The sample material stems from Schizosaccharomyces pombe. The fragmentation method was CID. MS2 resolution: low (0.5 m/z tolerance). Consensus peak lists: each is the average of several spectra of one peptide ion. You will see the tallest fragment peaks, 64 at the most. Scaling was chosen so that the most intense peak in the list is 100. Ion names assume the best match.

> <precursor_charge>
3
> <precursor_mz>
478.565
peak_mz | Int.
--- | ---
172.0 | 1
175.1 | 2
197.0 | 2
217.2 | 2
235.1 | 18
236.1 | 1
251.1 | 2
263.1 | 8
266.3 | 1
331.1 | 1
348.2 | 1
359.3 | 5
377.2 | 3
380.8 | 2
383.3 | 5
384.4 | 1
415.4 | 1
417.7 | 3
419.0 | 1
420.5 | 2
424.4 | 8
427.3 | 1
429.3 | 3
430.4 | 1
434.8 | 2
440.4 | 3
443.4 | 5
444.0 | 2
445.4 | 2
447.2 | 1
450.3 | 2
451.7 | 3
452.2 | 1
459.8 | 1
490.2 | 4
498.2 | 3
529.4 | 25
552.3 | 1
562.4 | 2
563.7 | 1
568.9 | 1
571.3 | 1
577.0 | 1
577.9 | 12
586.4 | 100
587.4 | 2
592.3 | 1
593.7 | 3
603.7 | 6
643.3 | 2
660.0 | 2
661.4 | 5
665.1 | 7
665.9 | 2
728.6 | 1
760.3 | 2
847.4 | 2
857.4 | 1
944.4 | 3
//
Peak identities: 175.1 [y1]; 235.1 [a2]; 263.1 [b2]; 377.2 [b3]; 383.3 [y3]; 384.4 [y3 isotope]; 424.4 [y7^2+]; 490.2 [b4]; 498.2 [y4]; 529.4 [y9^2+]; 586.4 [y10^2+]; 661.4 [y5]; 760.3 [y6]; 944.4 [y8]
Best match: DFNLPSVYDHAR [99%]
Chemical formula: C64H92N18O20 | Calculated monoisotopic mass: 1432.6735 Da | Cleavages seen: 9 of 11 | Source protein: Alpha-mannosidase (ams1, Q9UT61) | Residues: 35-46 | Residues whose order the peaks leave open: D1-F2, H10-A11